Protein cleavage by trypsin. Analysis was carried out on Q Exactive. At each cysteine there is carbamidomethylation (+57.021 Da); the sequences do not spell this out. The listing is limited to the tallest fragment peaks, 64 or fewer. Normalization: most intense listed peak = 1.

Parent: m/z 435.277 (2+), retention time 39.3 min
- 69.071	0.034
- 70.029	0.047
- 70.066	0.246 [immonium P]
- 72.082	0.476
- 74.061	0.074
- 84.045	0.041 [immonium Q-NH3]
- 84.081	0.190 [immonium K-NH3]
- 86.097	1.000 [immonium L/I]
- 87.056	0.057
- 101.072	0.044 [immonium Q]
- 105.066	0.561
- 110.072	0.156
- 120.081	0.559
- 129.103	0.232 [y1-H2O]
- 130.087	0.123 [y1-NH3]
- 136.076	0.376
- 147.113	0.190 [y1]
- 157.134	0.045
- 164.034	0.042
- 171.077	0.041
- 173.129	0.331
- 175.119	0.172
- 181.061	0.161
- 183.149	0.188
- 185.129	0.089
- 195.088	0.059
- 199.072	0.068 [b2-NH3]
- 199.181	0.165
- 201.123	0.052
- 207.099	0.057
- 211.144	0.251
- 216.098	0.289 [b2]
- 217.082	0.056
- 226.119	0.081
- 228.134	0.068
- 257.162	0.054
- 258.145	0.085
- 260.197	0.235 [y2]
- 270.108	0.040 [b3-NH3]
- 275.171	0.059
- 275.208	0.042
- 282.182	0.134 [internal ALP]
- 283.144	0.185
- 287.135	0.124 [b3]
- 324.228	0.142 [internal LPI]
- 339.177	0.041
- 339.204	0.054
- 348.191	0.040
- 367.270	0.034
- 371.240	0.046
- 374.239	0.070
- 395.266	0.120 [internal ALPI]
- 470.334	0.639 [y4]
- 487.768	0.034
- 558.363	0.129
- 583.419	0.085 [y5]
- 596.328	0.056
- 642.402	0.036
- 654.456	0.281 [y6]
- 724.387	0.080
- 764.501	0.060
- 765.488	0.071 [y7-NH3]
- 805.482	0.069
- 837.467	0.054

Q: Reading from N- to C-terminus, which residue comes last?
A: K = lysine.

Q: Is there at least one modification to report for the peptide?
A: Modifications to report: none.

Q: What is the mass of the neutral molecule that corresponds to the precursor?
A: 868.539 Da, i.e. (m/z − 1.00728) × 2.

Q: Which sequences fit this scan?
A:
- SQALPIIK	0.99